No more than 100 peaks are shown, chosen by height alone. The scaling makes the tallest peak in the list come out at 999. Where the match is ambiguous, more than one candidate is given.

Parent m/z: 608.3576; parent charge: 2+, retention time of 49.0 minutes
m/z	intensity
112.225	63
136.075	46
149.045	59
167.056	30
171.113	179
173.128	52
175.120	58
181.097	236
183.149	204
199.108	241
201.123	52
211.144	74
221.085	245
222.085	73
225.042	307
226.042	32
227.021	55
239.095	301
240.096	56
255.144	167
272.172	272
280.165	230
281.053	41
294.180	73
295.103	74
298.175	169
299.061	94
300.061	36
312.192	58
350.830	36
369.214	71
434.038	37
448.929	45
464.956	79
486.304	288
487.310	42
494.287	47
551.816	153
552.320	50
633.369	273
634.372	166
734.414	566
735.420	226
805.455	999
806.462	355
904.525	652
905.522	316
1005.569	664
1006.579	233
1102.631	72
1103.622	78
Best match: IPTVATFTIPR
Confidence in the match: 0.99
Next best: -
Explained intensity: 80%
Cleavages seen: 9 of 10
Precursor neutral mass: 1214.701 Da
Residues whose order the peaks leave open: T8-I9
Fragment annotation: 171.113 -> internal VA; 173.128 -> internal TV-CO; 175.120 -> y1; 181.097 -> internal PT-H2O; 183.149 -> a2; 199.108 -> internal PT; 201.123 -> internal TV; 211.144 -> b2; 255.144 -> y2-NH3; 272.172 -> y2; 280.165 -> internal PTV-H2O; 294.180 -> b3-H2O; 298.175 -> internal PTV; 312.192 -> b3; 369.214 -> internal PTVA; 486.304 -> y4; 487.310 -> y4 13C; 494.287 -> y9-H2O^2; 551.816 -> y10^2; 552.320 -> y10^2 13C; 633.369 -> y5; 634.372 -> y5 13C; 734.414 -> y6; 735.420 -> y6 13C; 805.455 -> y7; 806.462 -> y7 13C; 904.525 -> y8; 905.522 -> y8 13C; 1005.569 -> y9; 1006.579 -> y9 13C; 1102.631 -> y10

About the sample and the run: Sample: Homo sapiens. Enzyme used for proteolysis: trypsin. Which fragmentation method? HCD.